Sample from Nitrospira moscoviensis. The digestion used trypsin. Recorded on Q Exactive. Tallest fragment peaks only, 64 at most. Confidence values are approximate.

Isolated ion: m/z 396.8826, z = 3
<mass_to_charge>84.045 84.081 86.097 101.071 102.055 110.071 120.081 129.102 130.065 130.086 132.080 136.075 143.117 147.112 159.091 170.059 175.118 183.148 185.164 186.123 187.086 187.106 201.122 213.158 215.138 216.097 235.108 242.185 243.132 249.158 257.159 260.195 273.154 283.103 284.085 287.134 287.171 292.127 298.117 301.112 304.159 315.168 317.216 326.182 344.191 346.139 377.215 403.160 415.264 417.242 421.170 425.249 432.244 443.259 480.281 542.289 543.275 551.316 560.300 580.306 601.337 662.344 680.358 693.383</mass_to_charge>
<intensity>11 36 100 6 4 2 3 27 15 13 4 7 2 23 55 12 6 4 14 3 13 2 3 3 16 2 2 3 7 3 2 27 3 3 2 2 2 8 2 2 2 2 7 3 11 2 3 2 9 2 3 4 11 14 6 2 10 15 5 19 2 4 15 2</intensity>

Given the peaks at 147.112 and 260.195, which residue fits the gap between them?
The difference is 113.083, which corresponds to leucine or isoleucine (L/I), residue mass 113.084.

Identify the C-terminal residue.
Lysine [K].

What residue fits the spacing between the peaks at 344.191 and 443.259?
For a gap of 99.068, the match is valine (V), with residue mass 99.068.

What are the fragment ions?
y1	147.112
y2	260.195
y4	432.244
y5	560.300
b2	186.123
b3	273.154
b4	344.191
b5	443.259
y1-H2O	129.102
y1-NH3	130.086
y2-H2O	242.185
y5-H2O	542.289
y5-NH3	543.275
b4-H2O	326.182
b5-H2O	425.249
a5	415.264
int(GSA)	216.097
int(QGD)	301.112
Imm-Q-NH3	84.045
Imm-K-NH3	84.081
Imm-L/I	86.097
Imm-Q	101.071
Imm-W	159.091

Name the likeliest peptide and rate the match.
KGSAVWQGDLK
P(correct): 0.99

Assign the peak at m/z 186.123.
Peak at m/z 186.123, assigned b2: the first 2 residues (KG), charge 1+.

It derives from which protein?
Osmotically inducible, stress-inducible membrane protein (osmC, A0A0K2GCW1), residues 4 to 14.